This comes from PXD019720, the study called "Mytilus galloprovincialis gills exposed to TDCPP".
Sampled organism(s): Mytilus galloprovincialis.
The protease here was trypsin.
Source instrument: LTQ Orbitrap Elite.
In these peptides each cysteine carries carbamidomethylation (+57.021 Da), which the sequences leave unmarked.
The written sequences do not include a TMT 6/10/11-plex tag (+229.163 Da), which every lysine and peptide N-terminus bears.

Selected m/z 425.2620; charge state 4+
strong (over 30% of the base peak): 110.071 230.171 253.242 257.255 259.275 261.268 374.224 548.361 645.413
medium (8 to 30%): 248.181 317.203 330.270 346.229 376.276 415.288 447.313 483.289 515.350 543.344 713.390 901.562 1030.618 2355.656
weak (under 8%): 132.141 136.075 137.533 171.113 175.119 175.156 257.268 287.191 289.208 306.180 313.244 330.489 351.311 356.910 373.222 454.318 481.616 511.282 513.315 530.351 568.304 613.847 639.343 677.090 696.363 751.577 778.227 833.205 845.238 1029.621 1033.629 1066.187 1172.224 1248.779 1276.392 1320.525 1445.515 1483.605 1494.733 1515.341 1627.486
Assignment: SGHGAGKPTAK
Confidence: 0.99
Chemical formula: C66[13C]12H131N18[15N]3O20 | Precursor error: -0.2 ppm | Matched intensity: 46% | Bond coverage: 10 of 10 | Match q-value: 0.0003 | Precursor neutral mass: 1697.019 Da
Peak identities:
y1+ 376.276
y2+ 447.313
y3+ 548.361
y4+ 645.413
y6++ 530.351
b1+ 317.203
b2+ 374.224
b3+ 511.282
b4+ 568.304
b5+ 639.343
b6+ 696.363
a1+ 289.208
a2+ 346.229
a3+ 483.289
internal GAGK 543.344
Imm-H 110.071
whole tag 230.171